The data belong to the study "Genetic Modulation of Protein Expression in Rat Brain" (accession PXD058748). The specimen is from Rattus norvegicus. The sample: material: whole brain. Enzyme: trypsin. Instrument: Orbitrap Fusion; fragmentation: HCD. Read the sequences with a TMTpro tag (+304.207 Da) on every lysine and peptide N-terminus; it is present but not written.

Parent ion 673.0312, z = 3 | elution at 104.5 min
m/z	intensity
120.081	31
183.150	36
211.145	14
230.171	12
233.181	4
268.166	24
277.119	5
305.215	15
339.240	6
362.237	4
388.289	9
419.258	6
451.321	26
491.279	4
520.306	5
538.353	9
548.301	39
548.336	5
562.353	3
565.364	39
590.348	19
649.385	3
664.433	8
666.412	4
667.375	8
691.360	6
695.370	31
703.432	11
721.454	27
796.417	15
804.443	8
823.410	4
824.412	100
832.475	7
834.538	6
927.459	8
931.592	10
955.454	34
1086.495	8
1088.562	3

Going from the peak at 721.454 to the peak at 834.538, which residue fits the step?
The spacing of 113.084 matches leucine or isoleucine (L/I), whose residue mass is 113.084.

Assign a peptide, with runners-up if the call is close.
GGEFEMMPLGVNK [secure]

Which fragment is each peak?
120.08  imm. F
183.15  internal-PL-CO
211.15  internal-PL
268.17  internal-PLG
277.12  internal-EF
305.22  cleaved tag
362.24  b1+
419.26  b2+
451.32  y1+
520.31  a3+
548.30  b3+
548.34  y2-NH3+
565.36  y2+
664.43  y3+
667.38  a4+
695.37  b4+
721.45  y4+
796.42  a5+
824.41  b5+
834.54  y5+
927.46  a6+
931.59  y6+
955.45  b6+
1086.50  b7+

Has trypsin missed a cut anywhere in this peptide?
It has none.

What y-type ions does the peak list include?
y1, y2, y3, y4, y5 and y6.